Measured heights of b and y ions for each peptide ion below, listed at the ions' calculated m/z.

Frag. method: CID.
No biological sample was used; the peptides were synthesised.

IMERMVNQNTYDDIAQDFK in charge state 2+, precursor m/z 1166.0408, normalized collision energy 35
374.1744=1% b3 / 409.2082=14% y3 / 530.2755=11% b4 / 537.2667=14% y4
608.2800=34% y10 2+ / 608.3038=34% y5 / 609.2919=7% b10 2+ / 661.3160=9% b5
665.3015=2% y11 2+ / 721.3879=48% y6 / 760.3844=18% b6 / 786.3522=3% y13 2+
805.8505=5% b13 2+ / 836.4149=63% y7 / 862.3925=6% b14 2+ / 874.4274=24% b7
897.9111=4% b15 2+ / 901.4067=5% y15 2+ / 951.4418=20% y8 / 961.9404=3% b16 2+
979.4573=26% y16 2+ / 1002.4860=25% b8 / 1019.4539=14% b17 2+ / 1043.9785=9% y17 2+
1092.9880=10% b18 2+ / 1114.5051=20% y9 / 1116.5288=20% b9 / 1215.5529=11% y10
1217.5765=17% b10 / 1329.5957=8% y11 / 1380.6399=25% b11 / 1457.6543=2% y12
1495.6669=90% b12 / 1571.6973=15% y13 / 1610.6937=100% b13 / 1670.7656=3% y14
1723.7778=36% b14 / 1794.8149=24% b15 / 1801.8062=2% y15 / 1922.8735=19% b16

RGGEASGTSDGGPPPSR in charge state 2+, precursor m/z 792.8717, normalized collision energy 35
271.1513=1% b3 / 359.2037=1% y3 / 400.1939=6% b4 / 402.1858=1% b9 2+
456.2565=1% y4 / 459.6992=1% b10 2+ / 471.2310=1% b5 / 488.2100=1% b11 2+
553.3093=5% y5 / 557.7598=1% y12 2+ / 558.2631=2% b6 / 565.2471=1% b13 2+
593.2784=1% y13 2+ / 610.3307=1% y6 / 613.7734=1% b14 2+ / 615.2845=1% b7
662.2998=1% b15 2+ / 667.3522=100% y7 / 686.3104=1% y15 2+ / 705.8159=1% b16 2+
716.3322=1% b8 / 782.3792=1% y8 / 803.3642=1% b9 / 869.4112=1% y9
918.3912=83% b10 / 970.4589=1% y10 / 975.4126=2% b11 / 1027.4803=2% y11
1032.4341=10% b12 / 1114.5123=2% y12 / 1129.4868=4% b13 / 1185.5494=6% y13
1226.5397=1% b14 / 1314.5920=1% y14 / 1323.5924=1% b15 / 1371.6135=1% y15
1410.6244=2% b16 / 1428.6350=4% y16

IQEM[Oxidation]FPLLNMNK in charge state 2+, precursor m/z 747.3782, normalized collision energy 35
242.1499=13% b2 / 261.1557=6% y2 / 371.1925=9% b3 / 392.1962=14% y3
415.2336=3% y7 2+ / 506.2391=60% y4 / 518.2279=17% b4 / 562.2856=2% y9 2+
619.3232=29% y5 / 626.8069=16% y10 2+ / 665.2963=36% b5 / 690.8361=23% y11 2+
732.4073=10% y6 / 762.3491=2% b6 / 829.4600=100% y7 / 875.4332=19% b7
976.5284=38% y8 / 988.5172=41% b8 / 1102.5602=12% b9 / 1123.5638=23% y9
1233.6006=8% b10 / 1252.6064=95% y10 / 1347.6436=5% b11 / 1380.6650=1% y11

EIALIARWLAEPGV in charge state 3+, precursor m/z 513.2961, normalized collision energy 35
175.1077=2% y2 / 243.1339=29% b2 / 272.1605=68% y3 / 314.1711=7% b3
384.2423=9% b7 2+ / 401.2031=22% y4 / 427.2551=7% b4 / 464.2560=41% y8 2+
472.2402=12% y5 / 477.2820=12% b8 2+ / 499.7745=100% y9 2+ / 533.8240=11% b9 2+
540.3392=2% b5 / 556.3166=67% y10 2+ / 569.3426=19% b10 2+ / 585.3243=3% y6
611.3763=2% b6 / 612.8586=1% y11 2+ / 633.8639=64% b11 2+ / 648.3771=3% y12 2+
682.3903=5% b12 2+ / 704.9192=3% y13 2+ / 710.9010=27% b13 2+ / 767.4774=3% b7
771.4036=2% y7 / 927.5047=3% y8 / 953.5567=3% b8 / 1066.6407=3% b9
1137.6779=1% b10

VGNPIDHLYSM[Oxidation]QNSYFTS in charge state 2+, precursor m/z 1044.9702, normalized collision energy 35
354.1660=2% y3 / 368.1928=1% b4 / 481.2769=3% b5 / 505.2587=1% b9 2+
517.2293=2% y4 / 548.7747=1% b10 2+ / 596.3038=13% b6 / 604.2613=3% y5
622.2924=2% b11 2+ / 686.3217=2% b12 2+ / 718.3043=7% y6 / 733.3628=8% b7
743.3432=7% b13 2+ / 747.3219=4% y12 2+ / 786.8592=18% b14 2+ / 804.8354=5% y13 2+
846.3629=36% y7 / 846.4468=36% b8 / 941.9250=100% b16 2+ / 966.9253=8% y16 2+
992.4489=32% b17 2+ / 993.3982=50% y8 / 995.4360=9% y17 2+ / 1009.5101=71% b9
1080.4303=27% y9 / 1096.5422=13% b10 / 1243.4935=32% y10 / 1243.5776=32% b11
1356.5776=4% y11 / 1371.6361=17% b12 / 1485.6791=19% b13 / 1493.6366=13% y12
1572.7111=13% b14 / 1608.6635=7% y13 / 1721.7476=1% y14 / 1735.7744=17% b15
1882.8429=2% b16

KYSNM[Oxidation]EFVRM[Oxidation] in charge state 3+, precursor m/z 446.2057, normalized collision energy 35
166.0532=8% y1 / 211.1150=3% y3 2+ / 247.1239=2% b4 2+ / 284.6492=15% y4 2+
292.1656=6% b2 / 320.6416=54% b5 2+ / 322.1544=39% y2 / 349.1705=5% y5 2+
379.1976=6% b3 / 385.1629=92% b6 2+ / 421.2228=100% y3 / 422.6882=30% y6 2+
458.6971=43% b7 2+ / 479.7097=7% y7 2+ / 493.2405=15% b4 / 508.2313=26% b8 2+
523.2257=8% y8 2+ / 568.2912=83% y4 / 586.2819=31% b9 2+ / 604.7574=11% y9 2+
640.2759=11% b5 / 697.3338=26% y5 / 769.3185=20% b6 / 844.3692=1% y6
916.3869=4% b7 / 1015.4553=1% b8

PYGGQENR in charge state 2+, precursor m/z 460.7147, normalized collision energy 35
175.1190=8% y1 / 261.1234=25% b2 / 289.1619=12% y2 / 302.1459=3% y5 2+
318.1448=6% b3 / 330.6566=1% y6 2+ / 375.1663=5% b4 / 412.1883=14% y7 2+
418.2045=7% y3 / 546.2631=11% y4 / 603.2845=8% y5 / 632.2675=8% b6
660.3060=100% y6 / 823.3693=15% y7

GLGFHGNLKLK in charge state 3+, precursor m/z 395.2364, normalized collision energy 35
147.1128=1% y1 / 171.1128=9% b2 / 228.1343=2% b3 / 251.1916=1% y4 2+
260.1969=1% y2 / 285.1452=1% b6 2+ / 308.2130=1% y5 2+ / 336.7238=2% y6 2+
342.1666=1% b7 2+ / 375.2027=2% b4 / 388.2918=7% y3 / 405.2532=5% y7 2+
478.7874=5% y8 2+ / 501.3759=2% y4 / 507.2982=100% y9 2+ / 512.2616=1% b5
519.2982=1% b10 2+ / 615.4188=1% y5 / 672.4403=1% y6 / 683.3260=1% b7
796.4100=1% b8 / 809.4992=1% y7 / 924.5050=1% b9 / 956.5676=1% y8

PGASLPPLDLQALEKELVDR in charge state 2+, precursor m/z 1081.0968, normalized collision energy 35
313.1506=1% b4 / 389.2143=2% y3 / 426.2347=11% b5 / 502.2984=10% y4
523.2875=3% b6 / 620.3402=3% b7 / 631.3409=6% y5 / 657.3748=3% y11 2+
733.4243=5% b8 / 759.4359=18% y6 / 771.4303=2% y13 2+ / 819.9567=16% y14 2+
830.4512=9% b16 2+ / 848.4512=32% b9 / 888.4785=16% y7 / 925.0251=16% y16 2+
936.5275=1% b18 2+ / 961.5353=6% b10 / 968.5411=14% y17 2+ / 1001.5626=11% y8
1004.0597=11% y18 2+ / 1032.5704=7% y19 2+ / 1072.5997=52% y9 / 1089.5939=2% b11
1160.6310=3% b12 / 1200.6583=10% y10 / 1273.7151=3% b13 / 1313.7423=57% y11
1402.7577=7% b14 / 1428.7693=15% y12 / 1530.8527=4% b15 / 1541.8534=3% y13
1638.9061=18% y14 / 1659.8953=3% b16 / 1735.9589=100% y15 / 1772.9792=3% b17
1849.0430=1% y16 / 1872.0477=2% b18 / 1936.0750=1% y17 / 1987.0746=13% b19

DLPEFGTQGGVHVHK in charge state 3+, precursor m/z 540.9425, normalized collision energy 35
229.1183=6% b2 / 260.6532=1% y4 2+ / 284.1717=1% y2 / 310.1874=1% y5 2+
326.1711=1% b3 / 338.6981=1% y6 2+ / 367.2088=1% y7 2+ / 383.2401=1% y3
455.2137=1% b4 / 481.7620=1% y9 2+ / 510.2727=5% y10 2+ / 520.2991=1% y4
583.8069=4% y11 2+ / 602.2820=1% b5 / 619.7936=1% b12 2+ / 648.3282=4% y12 2+
659.3035=1% b6 / 669.3279=1% b13 2+ / 676.3889=1% y6 / 696.8546=100% y13 2+
733.4104=1% y7 / 737.8573=1% b14 2+ / 760.3512=1% b7 / 861.4689=1% y8
888.4098=1% b8 / 945.4312=1% b9 / 1101.5211=1% b11 / 1166.6066=1% y11

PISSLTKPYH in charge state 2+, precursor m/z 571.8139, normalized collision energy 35
211.1441=16% b2 / 298.1761=13% b3 / 319.1401=5% y2 / 323.1714=2% y5 2+
364.2211=1% b7 2+ / 379.7134=4% y6 2+ / 385.2082=9% b4 / 416.1928=37% y3
423.2294=4% y7 2+ / 466.7455=66% y8 2+ / 494.2791=14% b9 2+ / 498.2922=24% b5
523.2875=23% y9 2+ / 544.2878=44% y4 / 599.3399=10% b6 / 645.3355=55% y5
727.4349=21% b7 / 758.4196=15% y6 / 824.4876=6% b8 / 845.4516=22% y7
932.4836=100% y8 / 987.5510=31% b9 / 1045.5676=6% y9

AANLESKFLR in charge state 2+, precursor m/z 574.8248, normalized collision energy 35
175.1190=6% y1 / 257.1244=22% b3 / 288.2030=9% y2 / 325.7029=5% y5 2+
370.2085=11% b4 / 390.2242=3% y6 2+ / 431.2269=1% b8 2+ / 435.2714=40% y3
446.7662=17% y7 2+ / 499.2511=9% b5 / 503.7876=70% y8 2+ / 539.3062=24% y9 2+
563.3664=19% y4 / 586.2831=3% b6 / 650.3984=81% y5 / 714.3781=5% b7
779.4410=100% y6 / 861.4465=7% b8 / 892.5251=29% y7 / 974.5306=11% b9
1006.5680=11% y8 / 1077.6051=1% y9

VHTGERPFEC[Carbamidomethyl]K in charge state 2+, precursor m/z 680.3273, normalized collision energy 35
237.1346=48% b2 / 307.1435=33% y2 / 338.1823=12% b3 / 340.6573=1% y5 2+
340.6774=1% b6 2+ / 389.2037=1% b7 2+ / 395.2037=1% b4 / 436.1860=3% y3
483.2291=1% y7 2+ / 511.7398=1% y8 2+ / 524.2463=15% b5 / 527.2593=3% b9 2+
562.2637=23% y9 2+ / 583.2545=2% y4 / 607.2746=50% b10 2+ / 630.7932=74% y10 2+
777.4002=1% b7 / 836.4083=21% y6 / 924.4686=9% b8 / 965.4509=4% y7
1022.4724=46% y8 / 1053.5112=71% b9 / 1123.5200=100% y9 / 1213.5419=6% b10
1260.5790=1% y10

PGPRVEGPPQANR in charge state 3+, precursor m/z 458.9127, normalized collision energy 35
145.0846=1% y2 2+ / 155.0815=6% b2 / 175.1190=5% y1 / 204.6213=2% b4 2+
252.1343=1% b3 / 254.1555=3% b5 2+ / 289.1619=6% y2 / 293.1588=8% y5 2+
318.6768=15% b6 2+ / 341.6852=37% y6 2+ / 347.1876=23% b7 2+ / 360.1990=17% y3
370.1959=9% y7 2+ / 395.7140=42% b8 2+ / 408.2354=5% b4 / 434.7172=3% y8 2+
444.2403=27% b9 2+ / 484.2514=3% y9 2+ / 488.2576=19% y4 / 507.3038=4% b5
508.2696=10% b10 2+ / 543.7881=4% b11 2+ / 562.3020=5% y10 2+ / 585.3104=100% y5
600.8096=3% b12 2+ / 610.8284=34% y11 2+ / 636.3464=17% b6 / 639.3391=46% y12 2+
682.3631=4% y6 / 693.3679=45% b7 / 739.3846=7% y7 / 790.4206=3% b8
868.4272=1% y8 / 887.4734=1% b9 / 967.4955=1% y9